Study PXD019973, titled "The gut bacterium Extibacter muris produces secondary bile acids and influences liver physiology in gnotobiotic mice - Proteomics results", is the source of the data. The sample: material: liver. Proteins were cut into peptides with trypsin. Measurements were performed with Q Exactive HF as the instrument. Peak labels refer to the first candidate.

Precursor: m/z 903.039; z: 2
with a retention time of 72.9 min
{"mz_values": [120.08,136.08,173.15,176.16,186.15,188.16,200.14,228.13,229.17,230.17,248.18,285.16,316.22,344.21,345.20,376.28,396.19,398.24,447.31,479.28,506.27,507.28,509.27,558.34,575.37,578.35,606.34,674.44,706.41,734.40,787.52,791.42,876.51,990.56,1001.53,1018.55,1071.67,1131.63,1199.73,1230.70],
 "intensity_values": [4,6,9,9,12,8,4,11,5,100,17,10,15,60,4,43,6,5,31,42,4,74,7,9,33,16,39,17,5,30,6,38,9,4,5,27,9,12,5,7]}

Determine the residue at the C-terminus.
Lysine, symbol K.

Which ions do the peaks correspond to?
376.28: y1 +K[TMT6plex]; 447.31: y2 +A; 575.37: y3 +Q; 674.44: y4 +V; 787.52: y5 +L; 1071.67: y8 +GIN; 1199.73: y9 +Q; 344.21: b1 +[TMT6plex]-N; 507.28: b2 +Y; 606.34: b3 +V; 734.40: b4 +Q; 791.42: b5 +G; 1018.55: b7 +IN; 1131.63: b8 +L; 1230.70: b9 +V; 558.34: y3-17; 1001.53: b7-17; 316.22: a1; 479.28: a2; 578.35: a3; 706.41: a4; 990.56: a7; 200.14: VQ-28 internal; 228.13: VQ internal; 285.16: VQG internal; 398.24: VQGI internal; 136.08: immonium Y; 230.17: whole tag

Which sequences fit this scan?
[TMT6plex]-NYVQGINLVQAK[TMT6plex] (0.99)

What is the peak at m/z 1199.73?
m/z: 1199.73 | Ion: y9 | Description: the last 9 residues (QGINLVQAK), charge 1+